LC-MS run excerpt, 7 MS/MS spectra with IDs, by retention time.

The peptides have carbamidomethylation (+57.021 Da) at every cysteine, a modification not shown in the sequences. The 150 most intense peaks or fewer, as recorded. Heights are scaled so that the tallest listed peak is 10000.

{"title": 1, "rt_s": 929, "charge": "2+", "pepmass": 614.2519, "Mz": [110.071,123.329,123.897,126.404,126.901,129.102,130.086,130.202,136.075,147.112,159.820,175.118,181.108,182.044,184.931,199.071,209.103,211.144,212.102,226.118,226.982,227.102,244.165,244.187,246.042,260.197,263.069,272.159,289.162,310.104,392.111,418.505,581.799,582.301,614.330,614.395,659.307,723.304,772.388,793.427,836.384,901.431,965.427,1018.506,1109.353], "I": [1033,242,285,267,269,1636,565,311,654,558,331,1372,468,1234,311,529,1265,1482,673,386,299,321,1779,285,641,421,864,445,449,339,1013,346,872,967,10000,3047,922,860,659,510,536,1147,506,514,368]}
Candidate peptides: {"DM(ox)ELNEM(ox)SAR": 0.90}
Chemical formula: C46H78N14O21S2
Bonds covered: 4 of 9
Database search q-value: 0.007
Observed mass: 1226.489 Da
Order not shown by the fragments: D1-M2, N5-A9
Marked peaks:
175.118: y1
901.431: y8-CH4SO
392.111: b3
659.307: y6-CH4SO
263.069: b2
723.304: y6
772.388: y7-CH4SO
836.384: y7
199.071: b2-CH4SO
965.427: y8

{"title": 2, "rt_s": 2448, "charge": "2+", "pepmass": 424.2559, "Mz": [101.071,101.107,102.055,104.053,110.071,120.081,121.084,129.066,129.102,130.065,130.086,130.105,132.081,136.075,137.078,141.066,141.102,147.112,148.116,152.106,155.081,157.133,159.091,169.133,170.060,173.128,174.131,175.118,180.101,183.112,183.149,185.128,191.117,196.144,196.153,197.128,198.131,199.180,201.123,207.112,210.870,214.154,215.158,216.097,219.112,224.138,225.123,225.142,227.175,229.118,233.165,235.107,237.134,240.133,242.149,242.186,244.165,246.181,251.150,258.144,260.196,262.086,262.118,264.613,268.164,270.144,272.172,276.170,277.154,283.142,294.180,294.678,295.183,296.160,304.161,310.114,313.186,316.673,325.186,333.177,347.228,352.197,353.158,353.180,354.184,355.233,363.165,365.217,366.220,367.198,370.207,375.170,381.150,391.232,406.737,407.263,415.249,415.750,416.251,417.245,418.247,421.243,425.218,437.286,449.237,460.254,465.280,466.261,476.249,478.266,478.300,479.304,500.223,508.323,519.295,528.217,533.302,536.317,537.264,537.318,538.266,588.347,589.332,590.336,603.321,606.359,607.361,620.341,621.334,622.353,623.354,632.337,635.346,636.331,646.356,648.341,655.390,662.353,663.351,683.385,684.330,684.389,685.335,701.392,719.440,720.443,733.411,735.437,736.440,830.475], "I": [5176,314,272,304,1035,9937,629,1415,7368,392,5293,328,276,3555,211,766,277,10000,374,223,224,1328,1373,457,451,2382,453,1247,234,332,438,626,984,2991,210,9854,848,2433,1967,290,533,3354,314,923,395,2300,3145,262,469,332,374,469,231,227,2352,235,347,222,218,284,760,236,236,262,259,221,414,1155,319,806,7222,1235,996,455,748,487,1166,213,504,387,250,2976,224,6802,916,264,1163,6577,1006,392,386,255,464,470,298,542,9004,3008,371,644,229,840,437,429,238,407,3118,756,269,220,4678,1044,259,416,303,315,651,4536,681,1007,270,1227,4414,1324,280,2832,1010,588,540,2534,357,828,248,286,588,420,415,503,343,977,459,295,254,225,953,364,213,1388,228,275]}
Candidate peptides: {"QLQLAFK": 0.99}
Chemical formula: C40H66N10O10
Bonds covered: 6 of 6
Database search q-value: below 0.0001
Observed mass: 846.497 Da
Order not shown by the fragments: none
Marked peaks:
147.112: y1
120.081: imm(F)
415.249: precursor-H2O²⁺
129.102: y1-H2O
294.180: y2
353.180: b3-NH3
365.217: y3
130.086: y1-NH3
101.071: a1
478.300: y4
536.317: b5-H2O
589.332: y5-NH3
214.154: a2
225.123: b2-NH3
465.280: b4-H2O
415.750: precursor-H2O²⁺ 13C
352.197: b3-H2O
606.359: y5
242.149: b2
224.138: b2-H2O
157.133: internal-LA-CO
590.336: y5-NH3 13C
313.186: internal-QLA
276.170: y2-H2O
479.304: y4 13C
607.361: y5 13C
537.318: b5-H2O 13C
366.220: y3 13C
295.183: y2 13C
191.117: internal-AF-CO
683.385: b6-H2O
719.440: y6
354.184: b3-NH3 13C
466.261: b4-NH3
121.084: imm(F) 13C
185.128: internal-LA
460.254: internal-QLAF
219.112: internal-AF
370.207: b3
148.116: y1 13C
416.251: precursor-H2O²⁺ 13C2
720.443: y6 13C
130.105: y1-H2O 13C
277.154: y2-NH3
215.158: a2 13C
101.107: imm(K)
684.389: b6-H2O 13C
355.233: internal-LQL
225.142: b2-H2O 13C
701.392: b6

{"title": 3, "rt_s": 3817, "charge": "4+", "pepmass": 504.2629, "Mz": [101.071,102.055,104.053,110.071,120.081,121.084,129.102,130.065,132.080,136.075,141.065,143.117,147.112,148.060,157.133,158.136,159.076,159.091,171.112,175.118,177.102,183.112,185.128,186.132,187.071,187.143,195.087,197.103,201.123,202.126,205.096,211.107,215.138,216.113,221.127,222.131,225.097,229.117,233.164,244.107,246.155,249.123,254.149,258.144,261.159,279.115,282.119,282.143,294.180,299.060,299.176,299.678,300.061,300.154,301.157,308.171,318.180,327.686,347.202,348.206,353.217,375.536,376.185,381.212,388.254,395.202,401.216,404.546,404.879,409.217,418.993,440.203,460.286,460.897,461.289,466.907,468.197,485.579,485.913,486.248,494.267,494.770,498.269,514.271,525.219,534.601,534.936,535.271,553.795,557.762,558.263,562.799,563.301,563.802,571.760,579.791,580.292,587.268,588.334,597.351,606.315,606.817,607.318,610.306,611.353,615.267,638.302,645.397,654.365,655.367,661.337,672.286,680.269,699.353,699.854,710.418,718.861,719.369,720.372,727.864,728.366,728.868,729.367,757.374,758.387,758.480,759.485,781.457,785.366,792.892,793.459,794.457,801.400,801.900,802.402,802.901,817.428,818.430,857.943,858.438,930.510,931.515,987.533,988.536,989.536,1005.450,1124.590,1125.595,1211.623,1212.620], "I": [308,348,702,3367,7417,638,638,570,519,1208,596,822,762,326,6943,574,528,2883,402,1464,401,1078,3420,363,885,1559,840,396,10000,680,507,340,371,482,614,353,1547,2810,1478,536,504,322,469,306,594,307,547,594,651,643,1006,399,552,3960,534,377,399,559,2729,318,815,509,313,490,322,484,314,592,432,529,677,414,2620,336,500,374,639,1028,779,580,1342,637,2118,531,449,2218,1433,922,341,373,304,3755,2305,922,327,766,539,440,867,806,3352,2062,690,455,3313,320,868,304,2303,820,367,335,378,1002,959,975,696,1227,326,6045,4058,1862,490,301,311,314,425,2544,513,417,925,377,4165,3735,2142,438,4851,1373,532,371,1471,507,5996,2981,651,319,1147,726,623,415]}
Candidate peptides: {"LADLFGWSHGIYGHITAR": 0.99}
Chemical formula: C94H136N26O24
Bonds covered: 16 of 17
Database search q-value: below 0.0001
Observed mass: 2013.022 Da
Order not shown by the fragments: L1-A2
Marked peaks:
201.123: internal-DL-CO
120.081: imm(F)
157.133: a2
727.864: y13²⁺
987.533: y9
817.428: y7
801.400: y14²⁺
728.366: y13²⁺ 13C
300.154: b3
562.799: y10²⁺
801.900: y14²⁺ 13C
185.128: b2
110.071: imm(H)
606.315: y11²⁺
988.536: y9 13C
159.091: imm(W)
229.117: internal-DL
347.202: y3
460.286: y4
563.301: y10²⁺ 13C
654.365: y6
534.601: y14³⁺
802.402: y14²⁺ 13C2
606.817: y11²⁺ 13C
728.868: y13²⁺ 13C2
187.143: internal-IT-CO
225.097: internal-SH
233.164: internal-LF-CO
930.510: y8
175.118: y1
534.936: y14³⁺ 13C
818.430: y7 13C
494.267: y9²⁺
136.075: imm(Y)
1124.590: y10
485.579: y13³⁺
299.176: y5²⁺
699.353: y12²⁺
699.854: y12²⁺ 13C
535.271: y14³⁺ 13C2
563.802: y10²⁺ 13C2
187.071: internal-AD
195.087: internal-HG
143.117: internal-GI-CO
655.367: y6 13C
485.913: y13³⁺ 13C
1125.595: y10 13C
718.861: y13-H2O²⁺
607.318: y11²⁺ 13C2
202.126: internal-DL-CO 13C
989.536: y9 13C2
468.197: internal-GWSH
121.084: imm(F) 13C
494.770: y9²⁺ 13C
1211.623: y11
261.159: internal-LF
282.143: b3-H2O
404.546: y11³⁺
486.248: y13³⁺ 13C2
158.136: a2 13C
327.686: y6²⁺
282.119: internal-SHG
244.107: internal-GW
301.157: b3 13C
857.943: y15²⁺
409.217: y7²⁺
159.076: internal-AD-CO
375.536: y10³⁺
931.515: y8 13C
205.096: internal-FG
246.155: y2
461.289: y4 13C
729.367: y13²⁺ 13C3
395.202: internal-SHGI
216.113: internal-GW-CO
802.901: y14²⁺ 13C3
404.879: y11³⁺ 13C
792.892: y14-NH3²⁺
1212.620: y11 13C
171.112: internal-GI
177.102: internal-FG-CO
299.678: y5²⁺ 13C
318.180: internal-LFG
197.103: internal-SH-CO
308.171: internal-HGI
215.138: internal-IT
858.438: y15²⁺ 13C
186.132: b2 13C
553.795: y10-H2O²⁺
348.206: y3 13C
376.185: internal-DLF

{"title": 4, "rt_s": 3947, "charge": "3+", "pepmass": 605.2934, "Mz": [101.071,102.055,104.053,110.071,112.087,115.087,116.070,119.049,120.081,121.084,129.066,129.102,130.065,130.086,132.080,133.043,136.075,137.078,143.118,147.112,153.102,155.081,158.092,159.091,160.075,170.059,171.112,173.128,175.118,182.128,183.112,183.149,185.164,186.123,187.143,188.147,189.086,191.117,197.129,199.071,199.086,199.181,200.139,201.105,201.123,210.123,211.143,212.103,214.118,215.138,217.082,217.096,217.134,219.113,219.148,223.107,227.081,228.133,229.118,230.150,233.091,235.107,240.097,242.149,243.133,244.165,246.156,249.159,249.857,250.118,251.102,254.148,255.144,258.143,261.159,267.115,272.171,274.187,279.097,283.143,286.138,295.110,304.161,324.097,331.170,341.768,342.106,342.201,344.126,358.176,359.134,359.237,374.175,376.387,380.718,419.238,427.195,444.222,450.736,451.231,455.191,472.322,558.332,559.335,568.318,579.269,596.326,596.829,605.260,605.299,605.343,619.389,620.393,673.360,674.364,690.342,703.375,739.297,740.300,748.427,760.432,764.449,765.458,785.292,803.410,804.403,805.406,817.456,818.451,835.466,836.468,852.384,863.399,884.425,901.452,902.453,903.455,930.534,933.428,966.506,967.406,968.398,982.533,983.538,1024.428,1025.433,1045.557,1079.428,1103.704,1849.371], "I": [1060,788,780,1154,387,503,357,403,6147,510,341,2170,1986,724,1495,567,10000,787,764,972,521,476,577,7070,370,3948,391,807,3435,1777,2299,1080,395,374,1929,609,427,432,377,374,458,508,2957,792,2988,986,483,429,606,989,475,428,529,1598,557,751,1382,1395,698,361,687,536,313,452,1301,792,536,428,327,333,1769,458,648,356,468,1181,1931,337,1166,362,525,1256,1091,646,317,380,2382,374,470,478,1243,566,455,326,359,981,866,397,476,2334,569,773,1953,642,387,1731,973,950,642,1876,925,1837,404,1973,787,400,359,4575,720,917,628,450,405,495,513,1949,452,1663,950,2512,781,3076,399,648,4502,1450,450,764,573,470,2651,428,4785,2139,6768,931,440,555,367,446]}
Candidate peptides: {"YMLEVNYPMDNGIVR": 0.90}
Chemical formula: C80H124N20O24S2
Bonds covered: 7 of 14
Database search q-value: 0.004
Observed mass: 1812.858 Da
Order not shown by the fragments: Y1-M2, L3-Y7, N11-I13
Marked peaks:
136.075: imm(Y)
901.452: y8
175.118: y1
451.231: y8²⁺
673.360: y6
558.332: y5
804.403: y7
902.453: y8 13C
295.110: b2
267.115: a2
102.055: imm(E)
137.078: imm(Y) 13C
674.364: y6 13C
104.053: imm(M)
884.425: y8-NH3
559.335: y5 13C
158.092: y1-NH3
344.126: internal-PMD
374.175: internal-MLE
805.406: y7 13C
903.455: y8 13C2
112.087: imm(R-NH3)
342.201: internal-LEV
274.187: y2
Probable second peptide in the scan: YDLGPFLVER [z=2] - b2 279.097, y2 304.161, y6 760.432, y7 817.456, y8 930.534, y9 1045.557

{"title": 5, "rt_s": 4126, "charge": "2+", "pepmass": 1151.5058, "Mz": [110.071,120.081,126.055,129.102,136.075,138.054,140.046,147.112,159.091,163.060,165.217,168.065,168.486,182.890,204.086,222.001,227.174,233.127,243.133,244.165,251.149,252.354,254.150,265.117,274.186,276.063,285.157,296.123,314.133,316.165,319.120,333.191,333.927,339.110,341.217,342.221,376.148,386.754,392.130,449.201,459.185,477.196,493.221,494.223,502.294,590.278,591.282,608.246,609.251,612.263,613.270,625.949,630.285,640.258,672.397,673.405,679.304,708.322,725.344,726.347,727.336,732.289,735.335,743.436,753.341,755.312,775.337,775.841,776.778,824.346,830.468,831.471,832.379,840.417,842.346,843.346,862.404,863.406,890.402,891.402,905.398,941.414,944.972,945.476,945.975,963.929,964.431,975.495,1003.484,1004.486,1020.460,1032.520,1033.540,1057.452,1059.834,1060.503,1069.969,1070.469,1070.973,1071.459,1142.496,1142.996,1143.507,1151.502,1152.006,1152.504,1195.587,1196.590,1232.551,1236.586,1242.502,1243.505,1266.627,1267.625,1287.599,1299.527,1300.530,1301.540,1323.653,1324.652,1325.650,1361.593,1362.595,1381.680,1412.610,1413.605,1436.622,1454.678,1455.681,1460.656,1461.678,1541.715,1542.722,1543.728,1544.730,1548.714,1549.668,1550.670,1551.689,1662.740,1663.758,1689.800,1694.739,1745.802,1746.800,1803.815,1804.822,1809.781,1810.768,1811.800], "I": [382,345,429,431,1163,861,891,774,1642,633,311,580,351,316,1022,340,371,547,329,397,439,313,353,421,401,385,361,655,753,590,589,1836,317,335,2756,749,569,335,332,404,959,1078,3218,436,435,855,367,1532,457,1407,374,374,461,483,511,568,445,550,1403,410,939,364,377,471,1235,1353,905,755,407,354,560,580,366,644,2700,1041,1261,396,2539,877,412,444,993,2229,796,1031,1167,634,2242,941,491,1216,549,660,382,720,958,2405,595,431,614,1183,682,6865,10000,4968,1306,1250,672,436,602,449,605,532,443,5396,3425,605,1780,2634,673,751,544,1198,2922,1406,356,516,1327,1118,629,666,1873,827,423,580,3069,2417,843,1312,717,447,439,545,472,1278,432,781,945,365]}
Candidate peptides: {"YPDTYLHLGGDEVSFDCWK": 0.99}
Chemical formula: C105H144N24O33S
Bonds covered: 16 of 18
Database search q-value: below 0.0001
Observed mass: 2300.997 Da
Order not shown by the fragments: P2-D3, G10-D11
Marked peaks:
1152.006: precursor²⁺ 13C
1151.502: precursor²⁺
1299.527: y11
1152.504: precursor²⁺ 13C2
1300.530: y11 13C
493.221: y3
1549.668: y13
1412.610: y12
842.346: y6
890.402: b7
1550.670: y13 13C
1070.469: y18²⁺ 13C
1003.484: b8
333.191: y2
159.091: imm(W)
608.246: y4
612.263: a5
1413.605: y12 13C
725.344: a6
755.312: y5
1662.740: y14
862.404: a7
753.341: b6
1142.996: precursor-NH3²⁺
964.431: y16²⁺ 13C
136.075: imm(Y)
1460.656: b13
477.196: b4
843.346: y6 13C
963.929: y16²⁺
459.185: b4-H2O
1069.969: y18²⁺
1810.768: b16 13C
1004.486: b8 13C
727.336: internal-PDTYLH
775.337: y13²⁺
891.402: b7 13C
590.278: internal-PDTYL
1809.781: b16
147.112: y1
775.841: y13²⁺ 13C
314.133: internal-PDT
1361.593: b12
1060.503: b9
1143.507: precursor-NH3²⁺ 13C
1232.551: b11
296.123: internal-PDT-H2O
975.495: a8
1142.496: precursor-H2O²⁺
1301.540: y11 13C2
1242.502: y10
1070.973: y18²⁺ 13C2
316.165: y2-NH3
376.148: b3
233.127: a2
1362.595: b12 13C
640.258: b5
609.251: y4 13C
1243.505: y10 13C
941.414: y7
251.149: internal-LH
494.223: y3 13C
129.102: y1-H2O
265.117: internal-TY
905.398: b16²⁺
726.347: a6 13C
449.201: a4
863.406: a7 13C
276.063: internal-DC
110.071: imm(H)
735.335: b6-H2O
613.270: a5 13C
591.282: internal-PDTYL 13C
120.081: imm(F)

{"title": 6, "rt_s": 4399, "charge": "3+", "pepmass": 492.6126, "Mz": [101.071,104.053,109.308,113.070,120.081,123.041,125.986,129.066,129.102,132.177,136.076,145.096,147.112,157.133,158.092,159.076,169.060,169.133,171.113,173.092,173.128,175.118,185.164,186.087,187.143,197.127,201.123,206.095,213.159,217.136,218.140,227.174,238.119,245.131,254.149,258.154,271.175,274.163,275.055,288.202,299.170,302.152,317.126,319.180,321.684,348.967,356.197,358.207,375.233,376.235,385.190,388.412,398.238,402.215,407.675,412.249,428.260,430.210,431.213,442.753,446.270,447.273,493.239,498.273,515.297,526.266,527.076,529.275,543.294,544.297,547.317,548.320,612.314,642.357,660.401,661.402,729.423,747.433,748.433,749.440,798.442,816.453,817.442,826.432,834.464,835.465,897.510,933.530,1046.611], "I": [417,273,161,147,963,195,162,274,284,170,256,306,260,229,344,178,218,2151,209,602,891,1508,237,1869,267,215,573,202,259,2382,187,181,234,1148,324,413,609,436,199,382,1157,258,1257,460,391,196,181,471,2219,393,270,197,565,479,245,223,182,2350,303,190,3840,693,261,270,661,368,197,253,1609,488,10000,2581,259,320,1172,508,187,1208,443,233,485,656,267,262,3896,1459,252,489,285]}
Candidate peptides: {"LMGQIVSSITASLR": 0.99}
Chemical formula: C63H114N18O20S
Bonds covered: 12 of 13
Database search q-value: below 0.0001
Observed mass: 1474.816 Da
Order not shown by the fragments: L1-M2
Marked peaks:
547.317: y5
834.464: y8
446.270: y4
548.320: y5 13C
217.136: a2
430.210: b4
375.233: y3
186.087: internal-GQ
543.294: b5
175.118: y1
835.465: y8 13C
317.126: internal-MGQ
747.433: y7
660.401: y6
299.170: internal-GQI
245.131: b2
173.128: internal-SI-CO
447.273: y4 13C
515.297: y10-NH3²⁺
816.453: y8-H2O
271.175: y2-NH3
173.092: internal-TA
201.123: internal-SI
398.238: internal-GQIV
661.402: y6 13C
933.530: y9
544.297: b5 13C
402.215: a4
358.207: y3-NH3
748.433: y7 13C
274.163: y5²⁺
101.071: imm(Q)
376.235: y3 13C
288.202: y2
526.266: b5-NH3
158.092: y1-NH3
642.357: b6
145.096: internal-TA-CO
431.213: b4 13C
1046.611: y10
104.053: imm(M)
817.442: y8-NH3
213.159: internal-IV
302.152: b3
185.164: internal-IV-CO
749.440: y7 13C2
218.140: a2 13C
729.423: y7-H2O
428.260: y4-H2O
159.076: internal-AS

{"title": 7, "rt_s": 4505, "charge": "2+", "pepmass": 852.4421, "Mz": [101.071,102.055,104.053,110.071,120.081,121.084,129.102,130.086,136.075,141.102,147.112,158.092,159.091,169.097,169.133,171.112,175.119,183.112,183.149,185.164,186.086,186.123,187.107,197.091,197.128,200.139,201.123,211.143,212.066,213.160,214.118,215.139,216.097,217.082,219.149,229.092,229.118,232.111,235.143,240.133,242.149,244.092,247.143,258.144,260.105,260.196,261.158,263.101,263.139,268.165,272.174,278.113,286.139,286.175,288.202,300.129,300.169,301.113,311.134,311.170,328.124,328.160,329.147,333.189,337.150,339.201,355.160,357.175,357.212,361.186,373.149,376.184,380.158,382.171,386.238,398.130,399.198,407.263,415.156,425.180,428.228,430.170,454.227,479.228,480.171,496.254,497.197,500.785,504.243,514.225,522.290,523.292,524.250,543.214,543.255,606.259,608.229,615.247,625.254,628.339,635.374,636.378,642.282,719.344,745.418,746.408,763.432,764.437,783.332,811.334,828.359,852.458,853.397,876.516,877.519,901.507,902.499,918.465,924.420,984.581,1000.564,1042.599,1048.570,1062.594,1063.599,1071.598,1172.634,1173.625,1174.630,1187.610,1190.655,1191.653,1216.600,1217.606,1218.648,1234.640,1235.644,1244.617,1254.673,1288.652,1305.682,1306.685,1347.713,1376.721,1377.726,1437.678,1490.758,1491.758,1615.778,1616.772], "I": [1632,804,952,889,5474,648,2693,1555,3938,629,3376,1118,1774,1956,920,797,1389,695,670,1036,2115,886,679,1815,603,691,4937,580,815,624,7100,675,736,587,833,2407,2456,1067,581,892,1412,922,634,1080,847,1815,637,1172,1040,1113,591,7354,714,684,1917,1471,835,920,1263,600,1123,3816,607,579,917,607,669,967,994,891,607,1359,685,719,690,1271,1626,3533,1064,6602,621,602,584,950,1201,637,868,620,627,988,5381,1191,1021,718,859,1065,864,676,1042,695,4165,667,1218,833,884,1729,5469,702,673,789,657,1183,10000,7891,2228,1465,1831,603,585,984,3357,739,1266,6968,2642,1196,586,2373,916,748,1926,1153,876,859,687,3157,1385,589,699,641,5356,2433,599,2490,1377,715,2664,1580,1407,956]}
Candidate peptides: {"VNNADQWLQIDFLK": 0.99}
Chemical formula: C78H118N20O23
Bonds covered: 12 of 13
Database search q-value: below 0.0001
Observed mass: 1702.870 Da
Order not shown by the fragments: V1-N2
Marked peaks:
876.516: y7
214.118: b2
1062.594: y8
120.081: imm(F)
763.432: y6
522.290: y4
1305.682: y10
201.123: internal-ID-CO
635.374: y5
328.160: b3
407.263: y3
147.112: y1
129.102: y1-H2O
1490.758: y12
1063.599: y8 13C
1376.721: y11
229.118: internal-ID
1306.685: y10 13C
229.092: internal-NN
1173.625: y9-NH3
877.519: y7 13C
186.086: internal-NA
1190.655: y9
197.091: b2-NH3
260.196: y2
159.091: imm(W)
746.408: y6-NH3
101.071: imm(Q)
399.198: b4
1491.758: y12 13C
130.086: y1-NH3
300.129: internal-NNA
242.149: internal-LQ
1377.726: y11 13C
376.184: internal-IDF
311.134: b3-NH3
642.282: b6
523.292: y4 13C
263.101: internal-DF
1191.653: y9 13C
158.092: internal-NA-CO
415.156: internal-NNAD
625.254: b6-NH3
514.225: b5
357.175: internal-QID
244.092: internal-DQ
301.113: internal-NAD
1174.630: y9-NH3 13C
186.123: a2
745.418: y6-H2O
497.197: b5-NH3
543.255: internal-DQWL
300.169: a3
811.334: b7-NH3
216.097: internal-DQ-CO
382.171: b4-NH3
764.437: y6 13C
636.378: y5 13C
828.359: b7
121.084: imm(F) 13C
1288.652: y10-NH3
261.158: internal-FL
504.243: internal-QIDF
428.228: internal-QWL
430.170: internal-DQW
1172.634: y9-H2O
924.420: b8-NH3

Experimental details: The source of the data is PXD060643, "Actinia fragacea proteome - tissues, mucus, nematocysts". The sample material stems from Actinia fragacea. Proteolysis was carried out with trypsin. What were the spectra measured on? Q Exactive HF.